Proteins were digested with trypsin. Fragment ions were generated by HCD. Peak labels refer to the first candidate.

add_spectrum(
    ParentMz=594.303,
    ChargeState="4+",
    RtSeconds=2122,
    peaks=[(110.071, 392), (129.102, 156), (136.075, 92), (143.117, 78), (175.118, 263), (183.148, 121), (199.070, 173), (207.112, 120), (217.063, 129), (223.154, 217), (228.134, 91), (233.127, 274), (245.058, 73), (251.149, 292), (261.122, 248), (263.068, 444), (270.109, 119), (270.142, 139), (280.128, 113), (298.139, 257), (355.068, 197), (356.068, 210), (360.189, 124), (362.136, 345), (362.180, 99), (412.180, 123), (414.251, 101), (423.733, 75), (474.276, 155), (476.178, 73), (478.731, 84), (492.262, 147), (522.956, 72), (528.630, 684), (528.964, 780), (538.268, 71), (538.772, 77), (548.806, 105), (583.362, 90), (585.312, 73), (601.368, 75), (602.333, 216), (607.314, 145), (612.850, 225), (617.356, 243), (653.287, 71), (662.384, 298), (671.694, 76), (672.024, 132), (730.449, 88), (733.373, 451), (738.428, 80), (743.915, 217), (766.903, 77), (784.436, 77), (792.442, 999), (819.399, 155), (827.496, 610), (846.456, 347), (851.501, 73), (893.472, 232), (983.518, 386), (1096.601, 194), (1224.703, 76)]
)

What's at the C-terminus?
Arginine, written R.

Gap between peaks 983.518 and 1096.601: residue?
A difference of 113.083 is observed; it matches leucine or isoleucine (L/I), residue mass 113.084.

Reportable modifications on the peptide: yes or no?
Yes. Modification entry: oxidation on M1.

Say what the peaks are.
y13 2+ 792.44 | y13 3+ isotope 528.96 | y13 3+ 528.63 | y6 733.37 | b2 263.07 | immonium H 110.07 | y8 983.52 | y7 846.46 | b3 362.14 | y11 2+ 662.38 | int(IH) 251.15 | int(PY-CO) 233.13 | y1 175.12 | b3-CH4SO 298.14 | int(PY) 261.12 | y15 2+ 893.47 | y10 2+ 612.85 | y12 2+ 743.92 | int(IH-CO) 223.15 | y5 602.33 | y9 1096.60 | b2-CH4SO 199.07 | y4 474.28 | y8 2+ 492.26 | y18 3+ isotope 672.02 | int(PYV) 360.19 | b5-CH4SO 412.18 | y9 2+ 548.81 | immonium Y 136.08 | int(GGL) 228.13 | int(PYVKIH) 738.43 | y18 3+ 671.69 | y10 1224.70 | int(PYVKI) 601.37 | y7 2+ 423.73 | y5-NH3 585.31 | b2-H2O 245.06 | b5 476.18

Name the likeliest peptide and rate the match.
M[Oxidation]DVGGLSDPYVKIHLMQNGKR
Probability: 99%